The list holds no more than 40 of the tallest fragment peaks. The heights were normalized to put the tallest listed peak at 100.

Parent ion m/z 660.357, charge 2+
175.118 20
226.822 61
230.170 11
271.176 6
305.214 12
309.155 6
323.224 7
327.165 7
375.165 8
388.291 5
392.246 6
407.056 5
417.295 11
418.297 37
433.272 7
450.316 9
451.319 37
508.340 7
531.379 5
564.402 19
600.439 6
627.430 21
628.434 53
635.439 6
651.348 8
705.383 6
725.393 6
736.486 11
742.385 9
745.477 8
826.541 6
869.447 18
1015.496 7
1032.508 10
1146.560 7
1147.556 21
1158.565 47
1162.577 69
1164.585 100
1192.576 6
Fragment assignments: 175.12 = y1 +R, 742.39 = y6, 392.25 = b1 +[TMTpro]-S, 725.39 = b3 +WF, 869.45 = b5 +GS, 1032.51 = b6 +Y, 271.18 = y2-NH3, 651.35 = precursor-H2O^2+, 305.21 = cleaved tag
Peptide call: [TMTpro]-SWFGSYLR
Confidence: fairly high, 90%
Close rivals: none
PTMs: a TMTpro tag on the N-terminus
Formula: C57[13C]7H91N13[15N]2O15
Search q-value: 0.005
Neutral mass: 1318.699 Da
Order taken from the database: G4-S5

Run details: Digestion enzyme: trypsin. MS instrument: Orbitrap Fusion Lumos.